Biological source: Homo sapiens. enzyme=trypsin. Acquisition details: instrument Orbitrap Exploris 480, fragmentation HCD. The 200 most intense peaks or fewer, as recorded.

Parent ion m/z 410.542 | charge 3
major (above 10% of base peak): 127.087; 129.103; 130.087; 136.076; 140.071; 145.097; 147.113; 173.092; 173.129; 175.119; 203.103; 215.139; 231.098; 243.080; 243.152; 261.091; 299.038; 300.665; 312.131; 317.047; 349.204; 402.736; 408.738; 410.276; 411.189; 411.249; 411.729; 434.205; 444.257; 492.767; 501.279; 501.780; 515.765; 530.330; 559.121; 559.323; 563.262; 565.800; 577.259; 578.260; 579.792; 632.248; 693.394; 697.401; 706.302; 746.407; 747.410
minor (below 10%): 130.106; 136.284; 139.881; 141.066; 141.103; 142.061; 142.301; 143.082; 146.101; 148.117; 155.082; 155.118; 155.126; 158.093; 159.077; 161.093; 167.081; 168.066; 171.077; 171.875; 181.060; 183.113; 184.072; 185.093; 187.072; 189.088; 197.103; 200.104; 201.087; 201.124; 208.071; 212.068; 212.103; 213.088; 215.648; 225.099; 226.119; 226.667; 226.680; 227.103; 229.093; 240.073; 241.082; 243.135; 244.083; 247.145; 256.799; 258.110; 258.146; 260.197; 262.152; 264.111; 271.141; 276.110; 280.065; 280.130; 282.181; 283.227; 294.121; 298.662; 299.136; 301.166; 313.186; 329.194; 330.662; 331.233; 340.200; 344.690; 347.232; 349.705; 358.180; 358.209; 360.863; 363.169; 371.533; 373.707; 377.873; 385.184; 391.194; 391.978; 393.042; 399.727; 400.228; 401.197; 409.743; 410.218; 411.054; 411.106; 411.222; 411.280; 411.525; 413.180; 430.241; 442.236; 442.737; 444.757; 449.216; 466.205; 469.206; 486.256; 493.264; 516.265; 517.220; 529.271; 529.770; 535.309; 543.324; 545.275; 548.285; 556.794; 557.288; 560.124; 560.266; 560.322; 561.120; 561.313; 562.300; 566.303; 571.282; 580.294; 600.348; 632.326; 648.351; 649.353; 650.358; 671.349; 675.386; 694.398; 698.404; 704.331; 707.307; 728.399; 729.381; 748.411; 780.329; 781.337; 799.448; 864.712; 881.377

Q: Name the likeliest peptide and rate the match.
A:
* ATSSHPNSTSLK 99%

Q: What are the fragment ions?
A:
147.113 y1 +K
260.197 y2 +L
347.232 y3 +S
535.309 y5 +ST
649.353 y6 +N
746.407 y7 +P
373.707 y7++
442.236 y8++ +H
529.271 y10++ +SS
579.792 y11++ +T
173.092 b2 +AT
129.103 y1-H2O
130.087 y1-NH3
632.326 y6-NH3
728.399 y7-H2O
729.381 y7-NH3
571.282 y11-NH3++
155.082 b2-H2O
466.205 b5-H2O
563.262 b6-H2O
145.097 a2
294.121 internal SSH-H2O
299.136 internal PNS
312.131 internal SSH
413.180 internal TSSH
130.106 y1-H2O isotope
146.101 a2 isotope
148.117 y1 isotope
442.737 y8++ isotope
529.770 y10++ isotope
580.294 y11++ isotope
650.358 y6 isotope
747.410 y7 isotope
748.411 y7 2nd isotope